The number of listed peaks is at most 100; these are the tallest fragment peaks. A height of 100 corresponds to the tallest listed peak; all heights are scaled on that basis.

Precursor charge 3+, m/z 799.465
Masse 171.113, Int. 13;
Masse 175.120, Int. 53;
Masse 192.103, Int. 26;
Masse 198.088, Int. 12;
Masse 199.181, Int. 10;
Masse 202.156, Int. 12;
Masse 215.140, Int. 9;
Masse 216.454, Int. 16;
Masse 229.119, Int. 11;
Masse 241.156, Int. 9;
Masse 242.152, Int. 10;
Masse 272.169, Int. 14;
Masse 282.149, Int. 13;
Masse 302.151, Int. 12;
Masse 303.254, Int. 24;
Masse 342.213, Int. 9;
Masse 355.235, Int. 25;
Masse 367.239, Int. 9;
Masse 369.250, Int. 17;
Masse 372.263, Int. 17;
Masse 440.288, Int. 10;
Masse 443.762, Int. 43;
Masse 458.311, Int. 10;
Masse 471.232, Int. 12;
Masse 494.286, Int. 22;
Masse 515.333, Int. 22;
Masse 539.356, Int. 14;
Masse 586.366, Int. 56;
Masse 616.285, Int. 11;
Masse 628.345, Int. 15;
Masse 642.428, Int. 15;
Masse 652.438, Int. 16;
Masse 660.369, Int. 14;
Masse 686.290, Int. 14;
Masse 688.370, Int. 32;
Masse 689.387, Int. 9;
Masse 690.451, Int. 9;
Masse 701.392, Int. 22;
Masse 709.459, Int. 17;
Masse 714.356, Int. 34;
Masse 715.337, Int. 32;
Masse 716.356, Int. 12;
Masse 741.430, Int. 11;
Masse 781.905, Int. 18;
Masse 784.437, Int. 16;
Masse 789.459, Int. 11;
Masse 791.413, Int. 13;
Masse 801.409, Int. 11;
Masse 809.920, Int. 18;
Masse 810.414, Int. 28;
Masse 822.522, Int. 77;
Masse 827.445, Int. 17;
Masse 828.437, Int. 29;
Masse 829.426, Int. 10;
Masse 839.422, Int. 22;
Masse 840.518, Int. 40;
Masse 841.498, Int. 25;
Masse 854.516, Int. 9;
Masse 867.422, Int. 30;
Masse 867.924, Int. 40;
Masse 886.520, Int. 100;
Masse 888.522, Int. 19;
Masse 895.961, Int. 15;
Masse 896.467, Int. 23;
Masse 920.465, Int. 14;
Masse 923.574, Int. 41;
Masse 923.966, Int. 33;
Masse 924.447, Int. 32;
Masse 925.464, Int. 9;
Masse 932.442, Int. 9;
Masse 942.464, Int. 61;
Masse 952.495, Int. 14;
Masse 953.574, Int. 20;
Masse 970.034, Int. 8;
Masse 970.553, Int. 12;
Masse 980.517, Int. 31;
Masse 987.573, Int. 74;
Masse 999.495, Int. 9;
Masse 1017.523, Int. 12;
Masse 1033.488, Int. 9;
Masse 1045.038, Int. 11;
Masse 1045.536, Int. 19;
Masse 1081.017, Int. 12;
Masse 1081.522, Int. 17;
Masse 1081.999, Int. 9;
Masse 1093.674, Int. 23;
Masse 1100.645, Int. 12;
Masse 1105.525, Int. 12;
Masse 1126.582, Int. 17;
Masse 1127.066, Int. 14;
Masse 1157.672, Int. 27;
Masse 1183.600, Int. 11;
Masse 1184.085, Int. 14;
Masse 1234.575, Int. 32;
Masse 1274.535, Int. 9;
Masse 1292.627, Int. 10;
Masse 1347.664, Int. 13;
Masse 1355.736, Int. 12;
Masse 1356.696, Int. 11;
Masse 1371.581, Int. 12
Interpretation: VAK[Propionyl]K[Propionyl]LGMIAGGTGITPM[Oxidation]LQLIR
Confidence: 90%
Alternatives: none close
PTMs: propionylation on K3, propionylation on K4 and oxidation on M17
Calculated mass: 2395.3695 Da
Matched intensity: 30%
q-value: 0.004
From protein: NADH-cytochrome b5 reductase 1 (CYB5R1, Q9UHQ9)
Location: 175-196
Species: Homo sapiens
Residues whose order the peaks leave open: V1-A2, M7-I8, A9-T12, L18-I21
Fragment ions: {"171.11": "b2", "175.12": "y1", "242.15": "IAG internal", "302.15": "LGM internal", "355.24": "b3", "440.29": "AK[Propionyl]K[Propionyl] internal", "443.76": "y7²⁺", "494.29": "y8²⁺", "539.36": "b4", "642.43": "y5", "652.44": "b5", "709.46": "b6", "789.46": "y6", "822.52": "y7-CH4SO", "886.52": "y7", "953.57": "b8", "970.55": "y8-NH3", "987.57": "y8", "1093.67": "y10-CH4SO", "1100.65": "y9", "1157.67": "y10", "1355.74": "y13-NH3"}

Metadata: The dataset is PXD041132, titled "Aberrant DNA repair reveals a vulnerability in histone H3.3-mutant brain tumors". The material is from Homo sapiens. Experimental condition: strain: U2OS; material: cells (histone gel bands from total extract). Proteolysis: trypsin. The mass spectrometer used was Q Exactive HF, with HCD as the fragmentation method.